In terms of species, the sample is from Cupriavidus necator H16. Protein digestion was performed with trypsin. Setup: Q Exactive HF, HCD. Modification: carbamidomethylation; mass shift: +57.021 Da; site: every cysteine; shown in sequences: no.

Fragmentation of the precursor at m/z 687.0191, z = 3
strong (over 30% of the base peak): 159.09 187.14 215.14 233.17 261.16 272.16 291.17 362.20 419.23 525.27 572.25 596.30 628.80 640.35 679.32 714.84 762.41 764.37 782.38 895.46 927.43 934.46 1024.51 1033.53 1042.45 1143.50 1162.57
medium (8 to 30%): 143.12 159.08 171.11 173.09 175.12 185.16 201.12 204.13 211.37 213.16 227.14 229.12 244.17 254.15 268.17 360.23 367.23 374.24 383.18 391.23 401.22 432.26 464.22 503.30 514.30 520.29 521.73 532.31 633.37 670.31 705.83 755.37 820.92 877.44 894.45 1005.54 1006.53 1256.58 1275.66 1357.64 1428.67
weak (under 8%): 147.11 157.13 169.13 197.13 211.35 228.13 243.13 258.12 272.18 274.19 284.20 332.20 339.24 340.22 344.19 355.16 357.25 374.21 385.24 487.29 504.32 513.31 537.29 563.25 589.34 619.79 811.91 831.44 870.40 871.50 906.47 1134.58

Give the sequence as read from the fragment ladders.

The neutral mass is 2058.035 Da for the 3+ precursor at m/z 687.0191.

y ladder, read from the C-terminal end, beginning with water plus a proton (19.018):
y1 175.12: +156.10 = R
y2 274.19: +99.07 = V
y4 432.26: +158.07 = possibly A + S, or G + T (order not shown)
y5 503.30: +71.04 = A
y6 640.35: +137.05 = H
y7 755.37: +115.02 = D
y8 870.40: +115.03 = D
y9 927.43: +57.03 = G
y10 1042.45: +115.02 = D
y11 1143.50: +101.05 = T
y12 1256.58: +113.08 = L/I
y13 1357.64: +101.06 = T
y14 1428.67: +71.03 = A
From the final y ion to the whole peptide (MH+): 630.37 = a stretch that the mass alone does not identify

b fragments, read from the N-terminus, starting with one proton (1.007):
b2 159.08: +158.07 = possibly A + S, or G + T (order not shown)
b3 272.16: +113.08 = L/I
b4 419.23: +147.07 = F
b5 532.31: +113.08 = L/I

Given the precursor mass, the b ion at 532.31 and the y ion at 1428.67 break bonds that are 99.07 apart: V

Reading, N- to C-terminus: <158.07>LFLVATLTDGDDHA<158.07>VR (unresolved stretches are given as masses). I and L are not distinguished.

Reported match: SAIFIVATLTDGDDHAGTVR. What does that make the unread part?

SA weighs 158.069, for the gap of 158.07.
GT weighs 158.069, for the gap of 158.07.
Whole peptide: calculated 2058.038 Da, measured 2058.035.

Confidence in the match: 99%
Peak annotations: [(175.12, "y1"), (274.19, "y2"), (432.26, "y4"), (503.30, "y5"), (640.35, "y6"), (755.37, "y7"), (870.40, "y8"), (927.43, "y9"), (464.22, "y9 2+"), (1042.45, "y10"), (521.73, "y10 2+"), (1143.50, "y11"), (572.25, "y11 2+"), (1256.58, "y12"), (628.80, "y12 2+"), (1357.64, "y13"), (679.32, "y13 2+"), (1428.67, "y14"), (714.84, "y14 2+"), (764.37, "y15 2+"), (820.92, "y16 2+"), (894.45, "y17 2+"), (159.08, "b2"), (272.16, "b3"), (419.23, "b4"), (532.31, "b5"), (563.25, "y11-H2O 2+"), (619.79, "y12-H2O 2+"), (670.31, "y13-H2O 2+"), (705.83, "y14-H2O 2+"), (811.91, "y16-H2O 2+"), (254.15, "b3-H2O"), (401.22, "b4-H2O"), (514.30, "b5-H2O"), (244.17, "a3"), (391.23, "a4"), (504.32, "a5"), (143.12, "int. VA-CO"), (171.11, "int. VA"), (173.09, "int. AT"), (185.16, "int. IV-CO"), (187.14, "int. TL-CO"), (197.13, "int. TL-H2O"), (201.12, "int. TV"), (213.16, "int. IV"), (215.14, "int. TL"), (233.17, "int. IF-CO"), (261.16, "int. IF"), (284.20, "int. IVA"), (332.20, "int. AIF"), (360.23, "int. FIV"), (374.24, "int. IFI"), (385.24, "int. IVAT")]